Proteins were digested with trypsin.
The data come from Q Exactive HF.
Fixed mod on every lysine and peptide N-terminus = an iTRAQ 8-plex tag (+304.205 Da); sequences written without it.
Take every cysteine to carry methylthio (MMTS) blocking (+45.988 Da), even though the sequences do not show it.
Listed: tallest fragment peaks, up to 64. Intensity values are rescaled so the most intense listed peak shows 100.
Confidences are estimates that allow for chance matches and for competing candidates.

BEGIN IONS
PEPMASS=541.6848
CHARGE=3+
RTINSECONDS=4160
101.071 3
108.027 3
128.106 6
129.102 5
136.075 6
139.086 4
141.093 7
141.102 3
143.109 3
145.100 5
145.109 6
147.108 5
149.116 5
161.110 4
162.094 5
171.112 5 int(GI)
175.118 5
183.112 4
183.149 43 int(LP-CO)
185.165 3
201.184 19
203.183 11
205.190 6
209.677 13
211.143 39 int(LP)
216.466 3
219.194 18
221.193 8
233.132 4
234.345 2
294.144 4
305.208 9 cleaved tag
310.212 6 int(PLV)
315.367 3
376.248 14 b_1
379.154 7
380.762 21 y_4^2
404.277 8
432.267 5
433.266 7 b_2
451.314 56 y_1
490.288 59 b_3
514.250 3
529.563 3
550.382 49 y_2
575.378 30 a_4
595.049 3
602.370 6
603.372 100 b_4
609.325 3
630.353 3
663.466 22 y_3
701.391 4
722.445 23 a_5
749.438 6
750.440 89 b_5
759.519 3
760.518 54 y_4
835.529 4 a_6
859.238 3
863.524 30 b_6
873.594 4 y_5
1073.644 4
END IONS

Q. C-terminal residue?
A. Lysine [K].

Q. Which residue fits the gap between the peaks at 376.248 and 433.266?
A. For a gap of 57.018, the match is glycine (G), with residue mass 57.021.

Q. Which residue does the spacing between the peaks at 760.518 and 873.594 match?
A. The residue mass of leucine or isoleucine (L/I) is 113.084, which matches the gap of 113.076.

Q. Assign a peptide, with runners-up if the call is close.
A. AGGIFLPLVK (prob. 0.99)

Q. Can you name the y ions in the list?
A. y1, y2, y3, y4 and y5.

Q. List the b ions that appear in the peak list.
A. b1, b2, b3, b4, b5 and b6.

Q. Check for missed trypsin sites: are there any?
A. The peptide contains none.